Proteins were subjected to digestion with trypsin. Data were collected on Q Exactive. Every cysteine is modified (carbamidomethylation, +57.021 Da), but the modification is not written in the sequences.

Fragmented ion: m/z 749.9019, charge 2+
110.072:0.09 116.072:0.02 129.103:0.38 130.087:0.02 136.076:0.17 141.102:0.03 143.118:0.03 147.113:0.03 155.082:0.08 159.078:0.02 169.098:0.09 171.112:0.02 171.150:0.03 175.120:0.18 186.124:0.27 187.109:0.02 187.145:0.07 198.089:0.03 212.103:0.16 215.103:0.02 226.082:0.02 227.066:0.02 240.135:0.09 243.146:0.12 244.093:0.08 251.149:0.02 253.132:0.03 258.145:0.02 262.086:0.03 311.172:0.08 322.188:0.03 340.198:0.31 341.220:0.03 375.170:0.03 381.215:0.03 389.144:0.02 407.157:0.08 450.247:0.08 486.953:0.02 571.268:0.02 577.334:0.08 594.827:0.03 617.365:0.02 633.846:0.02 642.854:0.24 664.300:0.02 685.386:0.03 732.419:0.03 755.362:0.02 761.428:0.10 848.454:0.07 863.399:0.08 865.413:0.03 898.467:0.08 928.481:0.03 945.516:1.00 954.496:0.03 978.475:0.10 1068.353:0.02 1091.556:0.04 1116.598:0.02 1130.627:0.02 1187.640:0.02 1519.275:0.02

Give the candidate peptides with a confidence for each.
VDPGGKPSPTLQFR
Estimated probability: 99%
Other contenders: none close

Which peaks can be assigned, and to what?
y1 (175.120) | y2 (322.188) | y3 (450.247) | y6 (761.428) | y7 (848.454) | y8 (945.516) | y10 (1130.627) | y11 (1187.640) | y12++ (642.854) | b2 (215.103) | y8-NH3 (928.481) | y12-H2O++ (633.846) | a2 (187.109) | int PGG (212.103) | int GGK (243.146) | int PGGK (340.198)

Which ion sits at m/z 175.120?
m/z 175.120, ion y1, the last residue (R), charge 1+.

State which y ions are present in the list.
y1, y2, y3, y6, y7, y8, y10, y11 and y12.

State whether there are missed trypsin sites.
Zero missed sites.